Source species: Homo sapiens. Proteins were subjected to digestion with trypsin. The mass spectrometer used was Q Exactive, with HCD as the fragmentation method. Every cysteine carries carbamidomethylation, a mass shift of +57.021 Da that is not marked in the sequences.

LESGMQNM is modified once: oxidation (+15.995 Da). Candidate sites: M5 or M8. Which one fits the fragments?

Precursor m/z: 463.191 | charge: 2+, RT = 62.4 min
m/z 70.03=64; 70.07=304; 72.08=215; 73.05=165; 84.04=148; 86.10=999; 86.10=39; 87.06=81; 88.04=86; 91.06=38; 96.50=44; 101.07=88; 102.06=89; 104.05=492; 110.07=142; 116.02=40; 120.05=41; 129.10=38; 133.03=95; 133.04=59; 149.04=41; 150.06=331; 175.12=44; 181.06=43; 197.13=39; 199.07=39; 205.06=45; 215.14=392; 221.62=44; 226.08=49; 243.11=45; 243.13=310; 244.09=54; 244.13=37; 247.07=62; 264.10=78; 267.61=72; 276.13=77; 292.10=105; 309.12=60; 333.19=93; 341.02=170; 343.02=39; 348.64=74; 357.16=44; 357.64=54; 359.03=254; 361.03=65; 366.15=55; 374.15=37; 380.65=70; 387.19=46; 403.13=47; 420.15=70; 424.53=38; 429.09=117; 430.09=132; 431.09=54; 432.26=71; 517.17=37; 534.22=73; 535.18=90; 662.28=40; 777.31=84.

The modification is on M5: LESGM[+15.9949]QNM. Ion evidence (y1 at 150.06, y2 at 264.10 and b5 at 534.22) fits M5, not M8.

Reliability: 0.99
Assignments:
m/z 86.10: immonium L/I
m/z 104.05: immonium M
m/z 215.14: a2
m/z 150.06: y1
m/z 243.13: b2
m/z 84.04: immonium E-H2O
m/z 292.10: internal-SGM[+15.9949]
m/z 102.06: immonium E
m/z 101.07: immonium Q
m/z 87.06: immonium N
m/z 264.10: y2
m/z 534.22: b5
m/z 420.15: internal-SGM[+15.9949]Q
m/z 247.07: y2-NH3
m/z 387.19: b4
m/z 662.28: b6
m/z 374.15: y3-H2O